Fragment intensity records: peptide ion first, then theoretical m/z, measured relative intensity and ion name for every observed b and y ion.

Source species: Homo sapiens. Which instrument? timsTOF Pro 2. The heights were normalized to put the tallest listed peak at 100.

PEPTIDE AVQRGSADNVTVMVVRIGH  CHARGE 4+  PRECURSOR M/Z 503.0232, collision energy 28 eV
productMz: 326.182 | relInt: 41.9 | ann: y3
productMz: 340.714 | relInt: 50.0 | ann: y6++
productMz: 393.199 | relInt: 7.3 | ann: b8++
productMz: 406.234 | relInt: 59.6 | ann: y7++
productMz: 450.220 | relInt: 71.5 | ann: b9++
productMz: 455.768 | relInt: 78.1 | ann: y8++
productMz: 482.283 | relInt: 25.0 | ann: y4
productMz: 499.754 | relInt: 41.2 | ann: b10++
productMz: 506.292 | relInt: 11.5 | ann: y9++
productMz: 550.278 | relInt: 47.7 | ann: b11++
productMz: 555.826 | relInt: 31.2 | ann: y10++
productMz: 581.352 | relInt: 55.0 | ann: y5
productMz: 599.326 | relInt: 53.9 | ann: b6
productMz: 612.848 | relInt: 44.2 | ann: y11++
productMz: 670.361 | relInt: 35.0 | ann: y12++
productMz: 670.363 | relInt: 37.3 | ann: b7
productMz: 680.420 | relInt: 62.7 | ann: y6
productMz: 785.390 | relInt: 45.0 | ann: b8
productMz: 811.461 | relInt: 100.0 | ann: y7
productMz: 899.433 | relInt: 44.6 | ann: b9
productMz: 910.529 | relInt: 54.2 | ann: y8
productMz: 998.501 | relInt: 26.1 | ann: b10
productMz: 1011.577 | relInt: 51.2 | ann: y9
productMz: 1099.549 | relInt: 16.5 | ann: b11
productMz: 1198.617 | relInt: 11.2 | ann: b12

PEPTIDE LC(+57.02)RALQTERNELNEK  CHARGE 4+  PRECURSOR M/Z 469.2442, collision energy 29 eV
productMz: 274.122 | relInt: 34.8 | ann: b2
productMz: 276.155 | relInt: 35.2 | ann: y2
productMz: 390.198 | relInt: 29.6 | ann: y3
productMz: 430.223 | relInt: 29.6 | ann: b3
productMz: 501.260 | relInt: 100.0 | ann: b4
productMz: 503.282 | relInt: 34.8 | ann: y4
productMz: 566.783 | relInt: 33.9 | ann: y9++
productMz: 614.344 | relInt: 42.2 | ann: b5
productMz: 621.822 | relInt: 44.3 | ann: b10++
productMz: 630.813 | relInt: 54.8 | ann: y10++
productMz: 632.325 | relInt: 32.6 | ann: y5
productMz: 686.344 | relInt: 86.1 | ann: b11++
productMz: 687.355 | relInt: 46.5 | ann: y11++
productMz: 722.873 | relInt: 46.9 | ann: y12++
productMz: 742.403 | relInt: 30.9 | ann: b6
productMz: 742.886 | relInt: 33.0 | ann: b12++
productMz: 800.924 | relInt: 40.0 | ann: y13++
productMz: 843.451 | relInt: 44.3 | ann: b7
productMz: 902.469 | relInt: 51.8 | ann: y7
productMz: 972.493 | relInt: 21.3 | ann: b8
productMz: 1031.512 | relInt: 33.0 | ann: y8

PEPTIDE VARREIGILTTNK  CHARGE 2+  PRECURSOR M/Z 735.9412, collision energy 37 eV
productMz: 362.203 | relInt: 87.3 | ann: y3
productMz: 725.442 | relInt: 94.1 | ann: b6
productMz: 1008.631 | relInt: 100.0 | ann: b9
productMz: 1144.668 | relInt: 74.5 | ann: y10
productMz: 1210.727 | relInt: 73.5 | ann: b11
productMz: 1300.770 | relInt: 9.8 | ann: y11

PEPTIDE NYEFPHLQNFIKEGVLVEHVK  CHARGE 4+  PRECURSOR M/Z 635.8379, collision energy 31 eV
productMz: 383.240 | relInt: 80.7 | ann: y3
productMz: 611.351 | relInt: 74.2 | ann: y5
productMz: 625.877 | relInt: 85.5 | ann: y11++
productMz: 724.435 | relInt: 73.4 | ann: y6
productMz: 756.433 | relInt: 100.0 | ann: y13++
productMz: 823.504 | relInt: 50.8 | ann: y7
productMz: 880.525 | relInt: 35.5 | ann: y8
productMz: 1009.568 | relInt: 44.4 | ann: y9
productMz: 1137.663 | relInt: 62.1 | ann: y10

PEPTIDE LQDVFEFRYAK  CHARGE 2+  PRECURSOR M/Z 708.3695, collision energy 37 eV
productMz: 242.150 | relInt: 76.5 | ann: b2
productMz: 357.177 | relInt: 90.5 | ann: b3
productMz: 381.213 | relInt: 52.0 | ann: y3
productMz: 456.245 | relInt: 56.0 | ann: b4
productMz: 537.314 | relInt: 4.5 | ann: y4
productMz: 603.314 | relInt: 30.5 | ann: b5
productMz: 684.383 | relInt: 100.0 | ann: y5
productMz: 813.425 | relInt: 62.0 | ann: y6
productMz: 879.425 | relInt: 51.5 | ann: b7
productMz: 960.494 | relInt: 32.0 | ann: y7
productMz: 1035.526 | relInt: 42.0 | ann: b8
productMz: 1059.562 | relInt: 33.5 | ann: y8
productMz: 1174.589 | relInt: 59.0 | ann: y9
productMz: 1198.589 | relInt: 48.0 | ann: b9
productMz: 1269.626 | relInt: 31.5 | ann: b10
productMz: 1302.648 | relInt: 20.5 | ann: y10

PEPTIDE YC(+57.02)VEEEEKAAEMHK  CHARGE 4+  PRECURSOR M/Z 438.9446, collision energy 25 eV
productMz: 284.172 | relInt: 81.6 | ann: y2
productMz: 343.668 | relInt: 6.6 | ann: y6++
productMz: 415.212 | relInt: 27.6 | ann: y3
productMz: 423.170 | relInt: 52.6 | ann: b3
productMz: 536.758 | relInt: 95.4 | ann: y9++
productMz: 544.255 | relInt: 69.1 | ann: y4
productMz: 552.212 | relInt: 73.7 | ann: b4
productMz: 601.280 | relInt: 66.5 | ann: y10++
productMz: 615.292 | relInt: 100.0 | ann: y5
productMz: 665.801 | relInt: 87.5 | ann: y11++
productMz: 686.329 | relInt: 94.1 | ann: y6
productMz: 715.335 | relInt: 84.9 | ann: y12++
productMz: 795.350 | relInt: 36.8 | ann: y13++
productMz: 814.424 | relInt: 17.8 | ann: y7
productMz: 939.340 | relInt: 32.9 | ann: b7
productMz: 943.467 | relInt: 49.3 | ann: y8